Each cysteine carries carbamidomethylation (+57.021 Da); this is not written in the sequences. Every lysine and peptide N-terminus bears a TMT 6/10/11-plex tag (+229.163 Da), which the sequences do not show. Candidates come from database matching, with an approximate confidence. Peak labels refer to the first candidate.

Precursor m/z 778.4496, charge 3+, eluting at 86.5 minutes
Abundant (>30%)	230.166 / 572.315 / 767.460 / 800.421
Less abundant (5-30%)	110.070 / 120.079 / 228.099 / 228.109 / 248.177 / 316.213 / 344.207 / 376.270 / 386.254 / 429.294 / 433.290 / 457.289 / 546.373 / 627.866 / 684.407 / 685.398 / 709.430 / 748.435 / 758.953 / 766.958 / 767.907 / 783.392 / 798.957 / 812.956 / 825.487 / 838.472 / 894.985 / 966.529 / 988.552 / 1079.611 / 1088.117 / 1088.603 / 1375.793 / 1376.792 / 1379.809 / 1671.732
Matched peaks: {"tag ion": 230.166, "a1": 316.213, "b1": 344.207, "y1": 376.270, "a2": 429.294, "y2": 433.290, "b2": 457.289, "y3": 546.373, "b3": 572.315, "b7^2": 627.866, "b8^2": 684.407, "b4": 685.398, "y4": 709.430, "b9^2": 748.435, "y9-NH3^2": 758.953, "y9^2": 767.460, "b5-NH3": 783.392, "b5": 800.421, "b10^2": 812.956, "int(PKLQE)": 825.487, "y5": 838.472, "y6": 966.529, "int(PKLQEY)": 988.552, "y7": 1079.611}
Assignment: NLDIDPKLQEYLGK
Reliability: 0.99
Molecular formula: C98[13C]12H180N21[15N]3O30
Explained intensity: 77%
From protein: La-related protein 1 (Larp1, Q6ZQ58)
Precursor neutral mass: 2332.327 Da
Residues the ladder does not order: P6-K7

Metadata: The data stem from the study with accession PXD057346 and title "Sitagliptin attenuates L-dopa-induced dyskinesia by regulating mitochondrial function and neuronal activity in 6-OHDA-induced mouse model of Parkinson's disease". Derived from Mus musculus. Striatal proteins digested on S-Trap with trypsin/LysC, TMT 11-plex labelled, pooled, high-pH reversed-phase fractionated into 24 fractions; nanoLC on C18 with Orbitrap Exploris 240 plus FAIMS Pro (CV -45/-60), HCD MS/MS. Digestion of the proteins employed trypsin. Mass spectrometer Orbitrap Exploris 240, fragmentation HCD.